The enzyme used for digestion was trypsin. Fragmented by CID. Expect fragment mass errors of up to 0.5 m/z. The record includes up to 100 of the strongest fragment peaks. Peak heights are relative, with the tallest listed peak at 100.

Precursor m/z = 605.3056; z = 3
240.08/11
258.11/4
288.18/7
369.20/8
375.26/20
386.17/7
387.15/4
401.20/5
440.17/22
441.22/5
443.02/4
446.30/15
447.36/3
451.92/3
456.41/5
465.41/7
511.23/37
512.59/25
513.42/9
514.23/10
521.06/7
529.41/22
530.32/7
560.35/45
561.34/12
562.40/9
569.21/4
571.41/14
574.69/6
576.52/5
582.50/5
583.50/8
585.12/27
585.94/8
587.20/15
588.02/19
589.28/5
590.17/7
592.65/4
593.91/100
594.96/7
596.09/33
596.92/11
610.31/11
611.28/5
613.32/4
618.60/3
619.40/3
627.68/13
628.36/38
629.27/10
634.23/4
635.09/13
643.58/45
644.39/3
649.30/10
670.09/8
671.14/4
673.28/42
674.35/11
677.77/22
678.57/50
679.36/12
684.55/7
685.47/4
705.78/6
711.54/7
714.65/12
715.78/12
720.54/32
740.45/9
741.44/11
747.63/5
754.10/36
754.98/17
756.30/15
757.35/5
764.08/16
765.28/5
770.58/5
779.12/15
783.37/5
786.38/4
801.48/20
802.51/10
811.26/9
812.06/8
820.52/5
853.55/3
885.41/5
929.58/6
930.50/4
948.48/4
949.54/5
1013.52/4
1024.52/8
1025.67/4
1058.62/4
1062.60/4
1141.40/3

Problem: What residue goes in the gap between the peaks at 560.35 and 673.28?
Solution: The gap comes to 112.93. The residue that fits is leucine or isoleucine (L/I), residue mass 113.08.

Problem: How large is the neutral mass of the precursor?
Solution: M = (m/z − 1.00728) × 3 = 1812.895 Da.

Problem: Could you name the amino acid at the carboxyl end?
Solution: R, that is, arginine.

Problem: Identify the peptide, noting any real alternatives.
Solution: EQEAAVQEQQLNASIR (very strong)

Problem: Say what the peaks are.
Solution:
y10++	593.91
y12++	678.57
y11++	643.58
y5	560.35
y6	673.28
b6	628.36
b5-H2O	511.23
b13++	720.54
b4-H2O	440.17
y7	801.48
y3	375.26
b14++	764.08
y4	446.30
b7	756.30
y14++	779.12
b10++	571.41
b11++	627.68
y13++	714.65
y5 M+1	561.34
b6-H2O	610.31
b2-H2O	240.08
y6 M+1	674.35
y7 M+1	802.51
b6 M+1	629.27
b3-H2O	369.20
y8++	465.41
y2	288.18
y8	929.58
b8	885.41
b15++	820.52
b7 M+1	757.35
b2	258.11
y9	1058.62
b9	1013.52
y8 M+1	930.50
y4 M+1	447.36